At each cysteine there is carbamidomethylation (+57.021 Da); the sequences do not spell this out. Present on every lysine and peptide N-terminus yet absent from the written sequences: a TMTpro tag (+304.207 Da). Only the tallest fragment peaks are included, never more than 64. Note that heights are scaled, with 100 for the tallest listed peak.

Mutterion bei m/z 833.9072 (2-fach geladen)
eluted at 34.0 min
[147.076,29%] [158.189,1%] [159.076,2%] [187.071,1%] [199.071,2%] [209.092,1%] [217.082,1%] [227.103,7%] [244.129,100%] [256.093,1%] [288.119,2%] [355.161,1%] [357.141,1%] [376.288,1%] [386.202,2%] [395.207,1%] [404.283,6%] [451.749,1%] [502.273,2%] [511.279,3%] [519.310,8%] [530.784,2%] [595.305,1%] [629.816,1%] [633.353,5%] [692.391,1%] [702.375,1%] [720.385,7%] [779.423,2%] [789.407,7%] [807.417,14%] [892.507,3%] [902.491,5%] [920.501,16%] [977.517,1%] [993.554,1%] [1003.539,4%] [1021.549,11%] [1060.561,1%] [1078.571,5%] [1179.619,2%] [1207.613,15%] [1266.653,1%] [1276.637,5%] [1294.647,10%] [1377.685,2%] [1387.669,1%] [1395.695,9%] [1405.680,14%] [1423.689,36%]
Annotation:
m/z 147.076: y1
m/z 244.129: y2
m/z 404.283: b1
m/z 519.310: b2
m/z 633.353: b3
m/z 720.385: b4
m/z 807.417: b5
m/z 920.501: b6
m/z 1021.549: b7
m/z 1078.571: b8
m/z 1207.613: b9
m/z 1294.647: b10
m/z 1423.689: b11
m/z 227.103: y2-NH3
m/z 355.161: y3-H2O
m/z 702.375: b4-H2O
m/z 789.407: b5-H2O
m/z 902.491: b6-H2O
m/z 1003.539: b7-H2O
m/z 1060.561: b8-H2O
m/z 1276.637: b10-H2O
m/z 1405.680: b11-H2O
m/z 376.288: a1
m/z 692.391: a4
m/z 779.423: a5
m/z 892.507: a6
m/z 993.554: a7
m/z 1179.619: a9
m/z 1266.653: a10
m/z 1395.695: a11
m/z 159.076: int. TG
m/z 187.071: int. GE
m/z 199.071: int. ES-H2O
m/z 217.082: int. ES
m/z 288.119: int. TGE
Peptide candidates: {"VDNSSLTGESEPQ": "99%"}
Modifications: only the fixed ones
Elemental formula: C62[13C]7H112N16[15N]2O29
Monoisotopic mass: 1665.8018 Da
Mass error: -1.2 ppm
Explained intensity: 94%
Cleavages seen: 12 of 12
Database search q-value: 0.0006
Residues the ladder does not order: none

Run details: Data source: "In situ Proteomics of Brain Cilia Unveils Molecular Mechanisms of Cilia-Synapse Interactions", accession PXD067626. Taxonomy: Mus musculus. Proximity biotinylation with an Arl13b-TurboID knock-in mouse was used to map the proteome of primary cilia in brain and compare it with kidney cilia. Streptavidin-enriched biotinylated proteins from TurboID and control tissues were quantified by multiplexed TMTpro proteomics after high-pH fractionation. Sample details: extract: streptavidin-enriched biotinylated proteins; fraction: fraction 1. Protease for the digest: trypsin. Method used for fragmentation: HCD.